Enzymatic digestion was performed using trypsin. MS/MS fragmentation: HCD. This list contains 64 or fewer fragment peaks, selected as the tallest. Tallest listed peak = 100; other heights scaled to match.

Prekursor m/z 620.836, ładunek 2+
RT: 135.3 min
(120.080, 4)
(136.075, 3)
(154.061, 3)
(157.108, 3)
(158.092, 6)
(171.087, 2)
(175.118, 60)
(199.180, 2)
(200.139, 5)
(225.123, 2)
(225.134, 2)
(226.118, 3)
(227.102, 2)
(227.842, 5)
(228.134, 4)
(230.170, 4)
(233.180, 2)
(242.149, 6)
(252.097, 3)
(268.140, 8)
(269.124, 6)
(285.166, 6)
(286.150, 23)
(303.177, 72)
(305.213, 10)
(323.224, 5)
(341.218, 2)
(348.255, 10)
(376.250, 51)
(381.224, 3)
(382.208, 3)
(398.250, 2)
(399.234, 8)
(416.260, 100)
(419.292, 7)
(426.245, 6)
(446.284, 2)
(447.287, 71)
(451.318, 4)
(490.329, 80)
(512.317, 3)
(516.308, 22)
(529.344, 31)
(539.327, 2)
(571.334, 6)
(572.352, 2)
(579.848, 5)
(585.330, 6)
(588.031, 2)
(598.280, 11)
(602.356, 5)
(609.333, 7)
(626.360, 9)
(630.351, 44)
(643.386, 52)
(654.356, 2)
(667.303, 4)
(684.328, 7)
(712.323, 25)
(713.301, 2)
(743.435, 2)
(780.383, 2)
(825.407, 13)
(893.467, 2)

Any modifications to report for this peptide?
Affirmative: a TMTpro tag on the N-terminus and trioxidation on C3.

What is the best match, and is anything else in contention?
(tmtpro)-AAC(triox)NLLQR
Confidence: 0.90
Other possibilities: none close

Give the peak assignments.
157.108 → y1-H2O
158.092 → y1-NH3
175.118 → y1
200.139 → internal NL-CO
228.134 → internal NL
242.149 → internal LQ
285.166 → y2-H2O
286.150 → y2-NH3
303.177 → y2
305.213 → intact tag
341.218 → internal NLL
348.255 → a1
376.250 → b1
398.250 → y3-H2O
399.234 → y3-NH3
416.260 → y3
419.292 → a2
447.287 → b2
512.317 → y4-NH3
529.344 → y4
598.280 → b3
626.360 → y5-NH3
643.386 → y5
684.328 → a4
712.323 → b4
825.407 → b5

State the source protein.
ATP-dependent 6-phosphofructokinase, platelet type (PFKP, Q01813), residues 110 to 117.